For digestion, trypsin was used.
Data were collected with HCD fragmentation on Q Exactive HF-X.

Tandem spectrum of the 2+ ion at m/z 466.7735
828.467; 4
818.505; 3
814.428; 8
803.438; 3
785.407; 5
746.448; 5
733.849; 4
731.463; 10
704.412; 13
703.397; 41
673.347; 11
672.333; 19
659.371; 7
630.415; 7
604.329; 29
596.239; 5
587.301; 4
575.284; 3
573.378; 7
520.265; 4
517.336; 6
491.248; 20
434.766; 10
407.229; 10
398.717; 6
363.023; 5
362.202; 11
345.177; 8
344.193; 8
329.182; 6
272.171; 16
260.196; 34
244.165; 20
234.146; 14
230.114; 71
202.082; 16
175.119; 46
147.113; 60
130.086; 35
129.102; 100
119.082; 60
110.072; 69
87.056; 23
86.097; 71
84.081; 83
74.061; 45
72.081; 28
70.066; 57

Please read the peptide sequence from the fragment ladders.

The precursor ion at m/z 466.7735 carries charge 2+, so its neutral mass is 931.532 Da.

y series, read from the C-terminus, starting from water plus a proton (19.018):
y1 147.113: +128.095 = K
y2 260.196: +113.083 = L/I
y4 517.336: +257.140 = a gap that may be E + K, or R + T (this step gives no order)
y5 630.415: +113.079 = L/I
y6 731.463: +101.048 = T
y7 818.505: +87.042 = S
The whole peptide (MH+) lies 114.03 above the last y ion, matching N

From a start of one proton (1.007), the b ions read from the N-terminal end:
b2 202.082: +201.075 = a gap that may be N + S (this step gives no order)
b? 673.347: +471.265 = a gap, left open
The last b ion falls 241.18 short of MH+ minus water, which corresponds to a gap that may be K + L/I (this step gives no order)

Combined: NSTL[gap 257.140]LK. These steps give only the mass of each gap. L = Leu or Ile.

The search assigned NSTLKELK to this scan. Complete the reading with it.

Gap 257.140 -> KE (257.138)
Peptide mass: 931.534 Da (calculated).

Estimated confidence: very high
Explained peaks: 147.113 -> y1; 260.196 -> y2; 517.336 -> y4; 630.415 -> y5; 731.463 -> y6; 818.505 -> y7; 202.082 -> b2; 673.347 -> b6; 129.102 -> y1-H2O; 130.086 -> y1-NH3; 87.056 -> a1; 74.061 -> immonium T; 84.081 -> immonium K-NH3; 86.097 -> immonium L/I
Probably co-isolated: TQVLEQSK/2 at m/z 466.76, with 230.114 -> b2; 234.146 -> y2; 329.182 -> b3; 362.202 -> y3; 491.248 -> y4; 604.329 -> y5; 703.397 -> y6